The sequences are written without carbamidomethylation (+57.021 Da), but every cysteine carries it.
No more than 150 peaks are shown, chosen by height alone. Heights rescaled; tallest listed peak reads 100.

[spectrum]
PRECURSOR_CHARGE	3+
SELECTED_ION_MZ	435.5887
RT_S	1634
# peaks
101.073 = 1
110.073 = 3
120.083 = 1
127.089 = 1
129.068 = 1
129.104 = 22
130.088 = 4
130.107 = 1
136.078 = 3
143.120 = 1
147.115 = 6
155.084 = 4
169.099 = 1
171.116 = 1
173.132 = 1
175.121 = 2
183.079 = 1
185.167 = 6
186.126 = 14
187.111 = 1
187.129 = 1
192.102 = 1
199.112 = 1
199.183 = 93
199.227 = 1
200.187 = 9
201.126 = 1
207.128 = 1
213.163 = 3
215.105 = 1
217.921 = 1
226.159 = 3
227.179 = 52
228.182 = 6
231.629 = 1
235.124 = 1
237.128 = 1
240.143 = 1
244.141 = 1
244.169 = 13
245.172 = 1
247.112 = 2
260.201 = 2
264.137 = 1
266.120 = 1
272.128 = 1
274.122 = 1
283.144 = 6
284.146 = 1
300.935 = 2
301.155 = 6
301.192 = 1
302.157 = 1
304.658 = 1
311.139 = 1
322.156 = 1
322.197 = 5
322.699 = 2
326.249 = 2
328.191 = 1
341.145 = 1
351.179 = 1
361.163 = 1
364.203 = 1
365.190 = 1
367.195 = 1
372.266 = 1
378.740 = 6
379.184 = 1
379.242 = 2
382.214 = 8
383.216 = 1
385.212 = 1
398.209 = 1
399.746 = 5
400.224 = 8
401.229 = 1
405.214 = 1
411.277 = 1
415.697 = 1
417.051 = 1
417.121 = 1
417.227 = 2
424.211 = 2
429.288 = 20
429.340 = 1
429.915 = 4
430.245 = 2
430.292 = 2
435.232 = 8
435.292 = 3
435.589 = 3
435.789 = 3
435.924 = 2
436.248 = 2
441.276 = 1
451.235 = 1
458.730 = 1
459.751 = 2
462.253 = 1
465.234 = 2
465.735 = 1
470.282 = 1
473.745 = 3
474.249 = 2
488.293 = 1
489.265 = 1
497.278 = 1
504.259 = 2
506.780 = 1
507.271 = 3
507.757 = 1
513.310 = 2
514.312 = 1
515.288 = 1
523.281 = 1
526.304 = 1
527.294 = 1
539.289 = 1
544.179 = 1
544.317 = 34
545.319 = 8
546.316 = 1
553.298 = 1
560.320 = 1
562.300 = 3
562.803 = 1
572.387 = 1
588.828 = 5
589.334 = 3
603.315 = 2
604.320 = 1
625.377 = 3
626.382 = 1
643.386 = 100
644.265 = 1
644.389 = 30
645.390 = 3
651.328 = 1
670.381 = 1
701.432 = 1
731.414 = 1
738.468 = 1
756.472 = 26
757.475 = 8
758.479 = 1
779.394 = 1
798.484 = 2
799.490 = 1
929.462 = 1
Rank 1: KGPSHPENVVLK
Confidence in the match: 90%
Modifications: none
Molecular formula: C58H97N17O17
Calculated mass: 1303.7248 Da
Error: +14.9 ppm
Bonds covered: 9 of 11
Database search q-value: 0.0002
Neutral mass: 1303.744 Da
Stretches of unproven order: P3-H5
Interpreted peaks:
- 110.073: imm. H
- 129.104: y1-H2O
- 130.088: y1-NH3
- 130.107: y1-H2O M+1
- 147.115: y1
- 169.099: b2-NH3
- 186.126: b2
- 187.129: b2 M+1
- 260.201: y2
- 367.195: b7(2+)
- 399.746: y7(2+)
- 415.697: b8-NH3(2+)
- 424.211: b8(2+)
- 429.915: prec-NH3(3+)
- 435.589: prec(3+)
- 435.924: prec(3+) M+1
- 465.234: b9-NH3(2+)
- 465.735: b9-NH3(2+) M+1
- 473.745: b9(2+)
- 474.249: b9(2+) M+1
- 489.265: b5-H2O
- 507.271: b5
- 523.281: b10(2+)
- 560.320: y10(2+)
- 572.387: y5
- 588.828: y11(2+)
- 589.334: y11(2+) M+1
- 701.432: y6
- 798.484: y7
- 799.490: y7 M+1
- 929.462: b9-NH3
Likely co-fragmented peptide: QYPHQFSGGQR [z=3] - y1 175.121, y4 417.227, y5 504.259, y6 651.328, y7 779.394

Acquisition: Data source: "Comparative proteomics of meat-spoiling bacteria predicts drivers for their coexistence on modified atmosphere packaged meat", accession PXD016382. Sample details: material: bacterial cells; medium: meat simulation medium; time: exponential growth phase. For digestion, trypsin was used. Measured on Q Exactive HF-X (HCD).